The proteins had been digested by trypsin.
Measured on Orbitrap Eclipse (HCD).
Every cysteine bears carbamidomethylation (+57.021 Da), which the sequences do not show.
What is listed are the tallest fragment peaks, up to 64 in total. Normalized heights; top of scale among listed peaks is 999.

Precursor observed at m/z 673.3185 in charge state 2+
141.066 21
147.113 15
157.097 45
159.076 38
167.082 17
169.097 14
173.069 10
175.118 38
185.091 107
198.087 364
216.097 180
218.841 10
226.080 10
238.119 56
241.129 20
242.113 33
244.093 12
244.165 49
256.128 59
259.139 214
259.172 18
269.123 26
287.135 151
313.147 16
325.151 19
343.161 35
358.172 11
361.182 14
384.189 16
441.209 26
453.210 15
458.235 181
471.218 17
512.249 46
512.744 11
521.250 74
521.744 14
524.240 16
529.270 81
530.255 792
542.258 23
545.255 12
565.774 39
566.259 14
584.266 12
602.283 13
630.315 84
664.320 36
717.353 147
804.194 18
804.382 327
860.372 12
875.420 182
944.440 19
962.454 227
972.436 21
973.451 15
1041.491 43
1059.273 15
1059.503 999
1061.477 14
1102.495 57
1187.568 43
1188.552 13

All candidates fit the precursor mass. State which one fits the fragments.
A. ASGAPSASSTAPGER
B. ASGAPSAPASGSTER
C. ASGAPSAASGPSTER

Result: A, ASGAPSASSTAPGER. For the b and y ions, the match counts are 19 for A, 14 for B and 14 for C.

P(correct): 99%
Peak assignments: 141.066 is b_2-H2O | 157.097 is int PS-CO | 159.076 is b_2 | 167.082 is int PS-H2O | 169.097 is int AP | 175.118 is y_1 | 185.091 is int PS | 198.087 is b_3-H2O | 216.097 is b_3 | 238.119 is int APS-H2O | 256.128 is int APS | 259.139 is a_4 | 269.123 is b_4-H2O | 287.135 is b_4 | 343.161 is int PSAS | 361.182 is y_3 | 384.189 is b_5 | 441.209 is y_4-NH3 | 453.210 is b_6-H2O | 458.235 is y_4 | 471.218 is b_6 | 512.249 is y_5-NH3 | 521.250 is y_11-H2O²⁺ | 521.744 is y_11-NH3²⁺ | 524.240 is b_7-H2O | 529.270 is y_5 | 530.255 is y_11²⁺ | 542.258 is b_7 | 565.774 is y_12²⁺ | 630.315 is y_6 | 664.320 is parent-H2O²⁺ | 717.353 is y_7 | 804.382 is y_8 | 875.420 is y_9 | 944.440 is y_10-H2O | 962.454 is y_10 | 1041.491 is y_11-H2O | 1059.503 is y_11 | 1187.568 is y_13